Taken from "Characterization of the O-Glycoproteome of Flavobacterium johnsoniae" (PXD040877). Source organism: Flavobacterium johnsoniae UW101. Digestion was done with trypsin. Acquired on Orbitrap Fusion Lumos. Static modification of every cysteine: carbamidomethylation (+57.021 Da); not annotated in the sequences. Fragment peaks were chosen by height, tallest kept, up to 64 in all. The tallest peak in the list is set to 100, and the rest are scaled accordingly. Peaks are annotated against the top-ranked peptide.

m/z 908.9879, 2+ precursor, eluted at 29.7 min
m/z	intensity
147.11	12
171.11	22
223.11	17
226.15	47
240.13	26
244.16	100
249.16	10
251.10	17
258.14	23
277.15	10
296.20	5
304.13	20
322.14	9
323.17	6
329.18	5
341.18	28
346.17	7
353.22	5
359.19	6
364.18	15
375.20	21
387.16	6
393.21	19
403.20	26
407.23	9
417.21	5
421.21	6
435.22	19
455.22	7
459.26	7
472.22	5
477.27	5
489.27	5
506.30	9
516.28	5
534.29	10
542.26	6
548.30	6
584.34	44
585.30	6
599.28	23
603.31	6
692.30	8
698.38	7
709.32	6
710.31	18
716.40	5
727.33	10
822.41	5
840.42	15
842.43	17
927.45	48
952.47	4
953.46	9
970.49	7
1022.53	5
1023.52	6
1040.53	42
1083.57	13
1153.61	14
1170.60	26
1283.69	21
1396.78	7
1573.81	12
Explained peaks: 147.11 (y1 +K) | 244.16 (y2 +P) | 359.19 (y3 +D) | 584.34 (y5 +PK) | 698.38 (y6 +N) | 842.43 (y8 +GS) | 970.49 (y9 +Q) | 1083.57 (y10 +L) | 1170.60 (y11 +S) | 1283.69 (y12 +L) | 1396.78 (y13 +I) | 171.11 (b2 +VA) | 258.14 (b3 +S) | 421.21 (b4 +Y) | 534.29 (b5 +I) | 1573.81 (b15) | 226.15 (y2-H2O) | 341.18 (y3-H2O) | 952.47 (y9-H2O) | 953.46 (y9-NH3) | 240.13 (b3-H2O) | 403.20 (b4-H2O) | 516.28 (b5-H2O) | 716.40 (b7-H2O) | 393.21 (a4) | 506.30 (a5) | 223.11 (int. SY-CO) | 249.16 (int. YI-CO) | 251.10 (int. SY) | 277.15 (int. YI) | 304.13 (int. ASY-H2O) | 322.14 (int. ASY) | 329.18 (int. SLQ) | 346.17 (int. SYI-H2O) | 364.18 (int. SYI) | 387.16 (int. QGSN) | 435.22 (int. ASYI) | 455.22 (int. NPKD) | 477.27 (int. SYIL)
Best hit: VASYILSLQGSNPKDPK
Assignment confidence: confident
Could also be: nothing close
Modifications: none; Molecular formula: C81H133N21O26; Intensity explained: 69%; Bond coverage: 13 of 16; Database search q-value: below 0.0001; From protein: Cytochrome c, class I (Fjoh_2538, A5FGW1); Location: 266-282; Precursor neutral mass: 1815.961 Da; Residues whose order the peaks leave open: V1-A2, G10-S11, P13-K14